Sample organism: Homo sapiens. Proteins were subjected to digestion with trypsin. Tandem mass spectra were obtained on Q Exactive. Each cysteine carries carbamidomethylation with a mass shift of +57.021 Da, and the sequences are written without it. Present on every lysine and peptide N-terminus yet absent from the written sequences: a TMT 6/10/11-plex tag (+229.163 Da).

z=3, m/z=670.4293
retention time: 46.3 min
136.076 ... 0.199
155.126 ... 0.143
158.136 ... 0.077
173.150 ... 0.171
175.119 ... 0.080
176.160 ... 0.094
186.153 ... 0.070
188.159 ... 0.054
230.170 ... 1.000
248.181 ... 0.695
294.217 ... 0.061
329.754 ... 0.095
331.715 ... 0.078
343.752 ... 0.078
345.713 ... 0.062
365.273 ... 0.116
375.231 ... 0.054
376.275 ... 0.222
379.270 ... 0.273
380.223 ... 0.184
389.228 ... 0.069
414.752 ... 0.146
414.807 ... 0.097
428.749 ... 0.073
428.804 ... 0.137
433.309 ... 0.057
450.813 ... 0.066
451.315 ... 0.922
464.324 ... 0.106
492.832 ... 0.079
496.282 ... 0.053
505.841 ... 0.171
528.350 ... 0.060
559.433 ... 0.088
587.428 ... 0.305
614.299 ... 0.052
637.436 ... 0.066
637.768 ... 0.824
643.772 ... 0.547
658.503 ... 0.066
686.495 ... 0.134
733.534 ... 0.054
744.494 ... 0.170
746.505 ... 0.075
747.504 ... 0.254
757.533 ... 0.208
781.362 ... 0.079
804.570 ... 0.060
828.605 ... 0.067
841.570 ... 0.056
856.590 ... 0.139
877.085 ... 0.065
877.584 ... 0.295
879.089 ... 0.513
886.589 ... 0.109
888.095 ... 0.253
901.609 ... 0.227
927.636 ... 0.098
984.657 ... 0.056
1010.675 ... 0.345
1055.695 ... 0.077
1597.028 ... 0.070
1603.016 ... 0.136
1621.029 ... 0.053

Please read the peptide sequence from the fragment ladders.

The precursor at m/z 670.4293 with charge 3+ has a neutral mass of 2008.266 Da.

y series read C-terminus first; origin at water plus a proton (19.018):
y1 376.275: +357.257 = K(+229.16)
y2 733.534: +357.259 = K(+229.16)
y3 804.570: +71.036 = A
Delta (MH+ - last y): 1204.70 = a stretch of undetermined residues

b fragments, read from the N-terminus, starting with one proton (1.007):
b1 587.428: +586.421 = K(+229.16) with the terminal +229.16
b2 686.495: +99.067 = V
b3 757.533: +71.038 = A
b5 927.636: +170.103 = a gap, perhaps A + V, or G + L/I

b 927.636 plus y 804.570 differs from the neutral mass plus two protons by 278.07 = a gap, perhaps D + Y, or M + M(+15.99)

These singly charged ions give only part of the sequence: KVA[170.103 Da][278.07 Da]AKK.

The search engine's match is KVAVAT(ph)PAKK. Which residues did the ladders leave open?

VA accounts for the 170.103 gap (calc. 170.106).
T(ph)P accounts for the 278.07 gap (calc. 278.067).
Its calculated mass is 2008.262 Da, and the precursor gives 2008.266.

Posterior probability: 0.99
Assigned peaks:
230.17,whole tag
294.22,b1²⁺
343.75,b2²⁺
376.28,y1
379.27,b3²⁺
428.80,b4²⁺
451.32,y4²⁺
464.32,b5²⁺
492.83,y5-H3PO4²⁺
505.84,b6-H3PO4²⁺
528.35,y6-H3PO4²⁺
559.43,a1
587.43,b1
637.77,prec-H3PO4³⁺
658.50,a2
686.50,b2
733.53,y2
757.53,b3
804.57,y3
927.64,b5
984.66,y5-H3PO4
1010.68,b6-H3PO4
1055.70,y6-H3PO4